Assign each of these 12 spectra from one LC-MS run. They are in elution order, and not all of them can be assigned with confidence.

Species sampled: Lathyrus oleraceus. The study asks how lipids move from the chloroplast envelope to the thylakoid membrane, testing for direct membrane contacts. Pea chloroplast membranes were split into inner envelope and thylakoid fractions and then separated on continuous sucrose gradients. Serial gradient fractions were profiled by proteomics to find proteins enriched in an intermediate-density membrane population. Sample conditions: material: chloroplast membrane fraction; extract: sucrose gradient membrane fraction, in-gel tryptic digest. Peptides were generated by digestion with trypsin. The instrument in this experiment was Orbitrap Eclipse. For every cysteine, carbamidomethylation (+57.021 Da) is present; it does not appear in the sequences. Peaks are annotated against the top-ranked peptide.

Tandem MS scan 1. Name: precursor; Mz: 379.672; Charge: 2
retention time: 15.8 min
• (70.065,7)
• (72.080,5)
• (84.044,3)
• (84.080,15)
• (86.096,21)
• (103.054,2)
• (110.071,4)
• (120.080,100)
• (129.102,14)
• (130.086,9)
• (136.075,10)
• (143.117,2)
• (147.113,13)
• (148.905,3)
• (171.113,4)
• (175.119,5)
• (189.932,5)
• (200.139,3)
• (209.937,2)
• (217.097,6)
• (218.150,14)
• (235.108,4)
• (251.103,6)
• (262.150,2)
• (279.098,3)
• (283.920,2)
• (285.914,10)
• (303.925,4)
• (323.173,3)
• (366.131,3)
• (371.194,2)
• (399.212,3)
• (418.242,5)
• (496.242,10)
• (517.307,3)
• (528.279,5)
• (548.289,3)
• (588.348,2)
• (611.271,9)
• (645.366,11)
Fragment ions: none made
Assignment: no confident match

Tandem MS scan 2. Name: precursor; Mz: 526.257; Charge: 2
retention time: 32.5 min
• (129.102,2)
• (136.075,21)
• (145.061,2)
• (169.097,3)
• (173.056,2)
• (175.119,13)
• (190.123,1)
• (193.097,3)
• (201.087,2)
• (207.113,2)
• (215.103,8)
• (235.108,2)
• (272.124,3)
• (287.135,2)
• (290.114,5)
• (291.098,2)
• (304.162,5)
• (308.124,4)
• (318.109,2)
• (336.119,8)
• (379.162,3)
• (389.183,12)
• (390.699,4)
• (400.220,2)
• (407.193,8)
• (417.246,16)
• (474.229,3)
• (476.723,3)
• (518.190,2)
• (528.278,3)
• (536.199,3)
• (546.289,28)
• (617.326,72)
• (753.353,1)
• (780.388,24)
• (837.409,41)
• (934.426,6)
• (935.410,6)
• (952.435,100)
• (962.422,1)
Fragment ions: none made
Assignment: not identified

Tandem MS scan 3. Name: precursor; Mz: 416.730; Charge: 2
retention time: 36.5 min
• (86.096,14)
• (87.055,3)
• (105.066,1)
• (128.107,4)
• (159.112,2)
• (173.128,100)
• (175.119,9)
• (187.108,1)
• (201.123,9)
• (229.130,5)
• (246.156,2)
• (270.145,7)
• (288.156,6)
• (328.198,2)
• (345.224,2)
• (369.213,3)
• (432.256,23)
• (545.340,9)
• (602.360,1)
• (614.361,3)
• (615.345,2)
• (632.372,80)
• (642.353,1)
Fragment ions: none made
Assignment: no reliable match

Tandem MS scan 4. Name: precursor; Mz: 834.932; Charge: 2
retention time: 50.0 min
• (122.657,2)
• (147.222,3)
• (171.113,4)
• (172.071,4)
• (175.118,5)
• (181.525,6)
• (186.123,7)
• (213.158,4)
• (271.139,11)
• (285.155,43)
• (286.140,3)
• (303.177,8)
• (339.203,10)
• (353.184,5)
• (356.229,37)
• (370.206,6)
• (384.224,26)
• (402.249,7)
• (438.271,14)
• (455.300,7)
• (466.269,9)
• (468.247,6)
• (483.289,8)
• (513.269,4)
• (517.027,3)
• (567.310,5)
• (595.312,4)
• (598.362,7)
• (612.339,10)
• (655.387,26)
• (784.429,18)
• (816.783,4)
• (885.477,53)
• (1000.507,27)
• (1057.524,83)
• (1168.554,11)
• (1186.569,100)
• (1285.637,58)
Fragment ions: none made
Assignment: unknown

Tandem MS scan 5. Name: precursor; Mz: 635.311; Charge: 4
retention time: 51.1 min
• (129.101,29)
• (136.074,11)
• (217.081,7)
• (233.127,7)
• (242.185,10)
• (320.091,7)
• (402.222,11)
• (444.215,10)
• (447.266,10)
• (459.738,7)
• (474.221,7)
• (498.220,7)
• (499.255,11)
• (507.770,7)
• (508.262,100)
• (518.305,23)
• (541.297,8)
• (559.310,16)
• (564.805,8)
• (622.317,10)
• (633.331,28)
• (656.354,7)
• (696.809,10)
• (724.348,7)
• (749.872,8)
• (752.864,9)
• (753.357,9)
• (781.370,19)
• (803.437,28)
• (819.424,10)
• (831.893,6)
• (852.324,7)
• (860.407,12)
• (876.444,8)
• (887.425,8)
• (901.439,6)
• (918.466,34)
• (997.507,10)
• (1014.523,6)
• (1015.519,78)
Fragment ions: none made
Assignment: unknown

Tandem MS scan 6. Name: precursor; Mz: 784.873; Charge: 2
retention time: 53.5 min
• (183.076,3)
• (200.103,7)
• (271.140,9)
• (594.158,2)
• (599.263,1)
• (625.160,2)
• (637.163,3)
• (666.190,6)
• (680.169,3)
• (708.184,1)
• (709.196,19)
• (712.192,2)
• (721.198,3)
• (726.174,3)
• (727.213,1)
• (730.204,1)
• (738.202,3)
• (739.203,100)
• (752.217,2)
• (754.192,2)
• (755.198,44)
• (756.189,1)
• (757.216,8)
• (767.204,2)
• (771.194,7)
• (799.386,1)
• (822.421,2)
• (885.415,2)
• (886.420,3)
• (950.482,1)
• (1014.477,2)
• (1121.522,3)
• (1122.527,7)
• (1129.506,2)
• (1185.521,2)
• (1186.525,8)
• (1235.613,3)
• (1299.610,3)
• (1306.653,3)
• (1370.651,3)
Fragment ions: y7+ 885.42; y10+ 1185.52; b2+ 200.10; b3+ 271.14; y10-CH4SO+ 1121.52; b2-NH3+ 183.08
Assignment: AQALGDQSSLEFM[Oxidation]R (prob. 0.90)
Monoisotopic mass: 1567.7301 Da | From protein: Histidine kinase/HSP90-like ATPase domain-containing protein (KIW84_022757, A0A9D4YFN9) | Protein positions: 668-681

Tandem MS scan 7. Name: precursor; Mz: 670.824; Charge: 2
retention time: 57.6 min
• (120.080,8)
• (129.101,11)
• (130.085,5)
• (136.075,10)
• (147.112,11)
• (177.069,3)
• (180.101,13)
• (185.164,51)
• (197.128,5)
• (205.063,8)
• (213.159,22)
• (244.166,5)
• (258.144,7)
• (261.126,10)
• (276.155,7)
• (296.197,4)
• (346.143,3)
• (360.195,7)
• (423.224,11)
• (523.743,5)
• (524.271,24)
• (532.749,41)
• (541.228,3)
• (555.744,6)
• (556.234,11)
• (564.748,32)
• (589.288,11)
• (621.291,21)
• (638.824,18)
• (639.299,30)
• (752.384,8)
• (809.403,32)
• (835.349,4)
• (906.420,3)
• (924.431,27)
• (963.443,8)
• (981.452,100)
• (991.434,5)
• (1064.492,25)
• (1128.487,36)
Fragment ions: none made
Assignment: unassigned

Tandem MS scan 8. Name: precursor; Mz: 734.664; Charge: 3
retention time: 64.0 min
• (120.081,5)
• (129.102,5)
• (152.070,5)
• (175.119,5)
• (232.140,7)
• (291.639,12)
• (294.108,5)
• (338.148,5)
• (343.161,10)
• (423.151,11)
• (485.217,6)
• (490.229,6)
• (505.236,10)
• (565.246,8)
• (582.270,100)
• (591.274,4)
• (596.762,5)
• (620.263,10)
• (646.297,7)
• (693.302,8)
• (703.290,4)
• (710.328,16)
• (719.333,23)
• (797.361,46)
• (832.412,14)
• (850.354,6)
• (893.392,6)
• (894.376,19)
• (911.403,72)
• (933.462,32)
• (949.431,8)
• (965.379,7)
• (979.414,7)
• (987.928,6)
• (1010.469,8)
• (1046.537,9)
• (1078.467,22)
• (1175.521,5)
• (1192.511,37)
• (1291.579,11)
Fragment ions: none made
Assignment: not identified

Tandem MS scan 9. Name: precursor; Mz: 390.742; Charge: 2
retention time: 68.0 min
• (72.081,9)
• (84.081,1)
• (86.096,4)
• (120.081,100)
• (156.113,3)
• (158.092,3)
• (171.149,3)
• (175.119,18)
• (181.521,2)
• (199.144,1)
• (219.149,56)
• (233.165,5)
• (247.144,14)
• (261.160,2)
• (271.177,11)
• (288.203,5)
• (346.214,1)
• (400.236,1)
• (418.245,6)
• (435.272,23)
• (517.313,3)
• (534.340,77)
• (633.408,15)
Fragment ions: none made
Assignment: no reliable match

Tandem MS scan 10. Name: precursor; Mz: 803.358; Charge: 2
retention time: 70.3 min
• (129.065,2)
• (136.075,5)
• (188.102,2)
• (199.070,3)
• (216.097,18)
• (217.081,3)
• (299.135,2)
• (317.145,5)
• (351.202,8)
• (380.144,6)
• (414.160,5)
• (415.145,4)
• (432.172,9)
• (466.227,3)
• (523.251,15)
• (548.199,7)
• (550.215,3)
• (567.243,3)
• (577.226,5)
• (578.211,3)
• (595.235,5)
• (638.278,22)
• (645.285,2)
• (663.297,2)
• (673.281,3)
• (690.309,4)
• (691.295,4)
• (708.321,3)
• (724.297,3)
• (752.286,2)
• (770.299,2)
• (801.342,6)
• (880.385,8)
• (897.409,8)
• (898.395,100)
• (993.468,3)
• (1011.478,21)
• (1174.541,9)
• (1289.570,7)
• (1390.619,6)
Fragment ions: none made
Assignment: no reliable match

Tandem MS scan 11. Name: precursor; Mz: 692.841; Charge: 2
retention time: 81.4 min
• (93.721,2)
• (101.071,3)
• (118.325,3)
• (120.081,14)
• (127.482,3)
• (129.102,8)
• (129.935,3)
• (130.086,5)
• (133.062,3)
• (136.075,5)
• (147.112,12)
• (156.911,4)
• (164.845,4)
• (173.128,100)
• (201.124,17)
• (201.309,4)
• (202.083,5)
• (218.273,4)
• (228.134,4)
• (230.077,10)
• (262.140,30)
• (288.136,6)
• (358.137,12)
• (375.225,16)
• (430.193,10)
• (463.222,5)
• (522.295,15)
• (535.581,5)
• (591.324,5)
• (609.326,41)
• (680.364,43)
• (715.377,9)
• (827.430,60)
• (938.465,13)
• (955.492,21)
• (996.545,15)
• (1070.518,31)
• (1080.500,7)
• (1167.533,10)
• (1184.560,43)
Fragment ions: none made
Assignment: no confident match

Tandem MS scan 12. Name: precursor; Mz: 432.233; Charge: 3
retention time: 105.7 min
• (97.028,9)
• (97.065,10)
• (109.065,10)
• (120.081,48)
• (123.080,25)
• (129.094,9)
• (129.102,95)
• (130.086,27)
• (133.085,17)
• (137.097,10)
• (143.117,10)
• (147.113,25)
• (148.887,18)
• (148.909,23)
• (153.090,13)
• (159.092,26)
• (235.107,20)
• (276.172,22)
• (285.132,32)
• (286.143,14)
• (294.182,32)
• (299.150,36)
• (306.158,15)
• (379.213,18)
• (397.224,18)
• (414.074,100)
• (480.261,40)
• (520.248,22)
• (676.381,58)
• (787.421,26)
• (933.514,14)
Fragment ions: none made
Assignment: no confident match